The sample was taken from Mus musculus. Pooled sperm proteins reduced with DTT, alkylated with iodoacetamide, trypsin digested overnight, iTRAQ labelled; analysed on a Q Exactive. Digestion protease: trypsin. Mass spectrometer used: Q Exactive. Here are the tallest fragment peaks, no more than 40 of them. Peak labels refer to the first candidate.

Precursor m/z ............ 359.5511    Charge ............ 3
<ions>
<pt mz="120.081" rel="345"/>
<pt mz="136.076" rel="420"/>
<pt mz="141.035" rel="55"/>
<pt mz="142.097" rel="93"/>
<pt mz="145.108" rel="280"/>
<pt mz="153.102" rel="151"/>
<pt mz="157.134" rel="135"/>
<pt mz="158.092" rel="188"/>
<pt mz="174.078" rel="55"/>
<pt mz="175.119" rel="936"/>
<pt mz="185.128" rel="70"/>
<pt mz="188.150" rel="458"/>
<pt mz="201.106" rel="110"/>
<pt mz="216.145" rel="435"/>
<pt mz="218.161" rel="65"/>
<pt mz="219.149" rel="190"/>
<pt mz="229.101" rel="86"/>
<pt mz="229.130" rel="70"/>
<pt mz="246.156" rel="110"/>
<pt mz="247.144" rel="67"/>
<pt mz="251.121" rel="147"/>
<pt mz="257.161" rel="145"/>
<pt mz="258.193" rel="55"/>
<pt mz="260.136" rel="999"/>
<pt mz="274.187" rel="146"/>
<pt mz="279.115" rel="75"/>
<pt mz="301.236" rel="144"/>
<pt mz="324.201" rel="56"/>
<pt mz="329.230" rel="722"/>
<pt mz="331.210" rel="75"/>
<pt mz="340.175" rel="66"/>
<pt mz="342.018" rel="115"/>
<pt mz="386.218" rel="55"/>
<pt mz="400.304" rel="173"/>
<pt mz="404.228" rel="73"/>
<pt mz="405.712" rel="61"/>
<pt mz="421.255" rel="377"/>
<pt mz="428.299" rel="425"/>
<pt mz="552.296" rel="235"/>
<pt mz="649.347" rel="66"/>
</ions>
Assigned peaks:
mz,ion
175.119,y1 +R
274.187,y2 +V
421.255,y3 +F
552.296,y4 +M
649.347,y5 +P
216.145,b1 +(+144.10)-A
329.230,b2 +L
428.299,b3 +V
158.092,y1-NH3
257.161,y2-NH3
404.228,y3-NH3
188.150,a1
301.236,a2
400.304,a3
201.106,PM-CO internal
219.149,FV-CO internal
229.101,PM internal
247.144,FV internal
251.121,MF-CO internal
279.115,MF internal
120.081,F immonium
145.108,intact tag
Match: (+144.10)-ALVPMFVR, 99%
Modified residues: an iTRAQ 4-plex tag on the N-terminus
Precursor error: -1.8 ppm
Explained intensity: 68%
Backbone bonds with an ion: 7 of 7
Neutral mass: 1075.631 Da
Residues the ladder does not order: none